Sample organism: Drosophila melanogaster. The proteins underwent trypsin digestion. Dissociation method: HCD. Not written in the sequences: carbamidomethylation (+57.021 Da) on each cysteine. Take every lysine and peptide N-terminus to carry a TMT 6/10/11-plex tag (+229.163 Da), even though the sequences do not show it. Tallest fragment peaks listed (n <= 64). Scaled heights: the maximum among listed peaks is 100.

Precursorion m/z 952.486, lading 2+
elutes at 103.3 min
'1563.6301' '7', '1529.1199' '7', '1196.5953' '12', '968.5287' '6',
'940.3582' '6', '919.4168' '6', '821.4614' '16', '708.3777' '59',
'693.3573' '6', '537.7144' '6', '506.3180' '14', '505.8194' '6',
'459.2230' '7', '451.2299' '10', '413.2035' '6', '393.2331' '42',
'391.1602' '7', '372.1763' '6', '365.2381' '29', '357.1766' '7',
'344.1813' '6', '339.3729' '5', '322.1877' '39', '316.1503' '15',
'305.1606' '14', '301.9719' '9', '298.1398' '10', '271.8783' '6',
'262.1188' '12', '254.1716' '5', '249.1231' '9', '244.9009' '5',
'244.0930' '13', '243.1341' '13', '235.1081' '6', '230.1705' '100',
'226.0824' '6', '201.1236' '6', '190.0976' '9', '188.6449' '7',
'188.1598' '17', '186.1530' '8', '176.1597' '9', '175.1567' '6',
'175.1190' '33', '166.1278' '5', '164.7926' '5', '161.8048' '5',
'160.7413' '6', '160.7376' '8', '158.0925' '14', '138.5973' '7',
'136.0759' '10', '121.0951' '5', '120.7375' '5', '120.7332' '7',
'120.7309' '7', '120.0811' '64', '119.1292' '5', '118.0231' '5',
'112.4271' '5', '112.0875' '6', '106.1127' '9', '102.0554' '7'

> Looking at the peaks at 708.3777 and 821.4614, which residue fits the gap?
The residue matching the gap of 113.0837 is leucine or isoleucine (L/I), residue mass 113.0841.

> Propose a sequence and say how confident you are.
YISDIFNELEEFR (confidence 99%)

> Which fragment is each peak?
175.1190 = y1, 322.1877 = y2, 451.2299 = y3, 693.3573 = y5, 1196.5953 = y9, 393.2331 = b1, 506.3180 = b2, 708.3777 = b4, 821.4614 = b5, 968.5287 = b6, 158.0925 = y1-17, 305.1606 = y2-17, 919.4168 = y7-17, 365.2381 = a1, 201.1236 = int(IS), 226.0824 = int(NE-18), 243.1341 = int(EL), 244.0930 = int(NE), 262.1188 = int(FN), 298.1398 = int(ISD-18), 316.1503 = int(ISD), 357.1766 = int(NEL), 372.1763 = int(ELE), 391.1602 = int(FNE), 102.0554 = imm E, 112.0875 = imm R-17, 120.0811 = imm F, 136.0759 = imm Y, 230.1705 = cleaved tag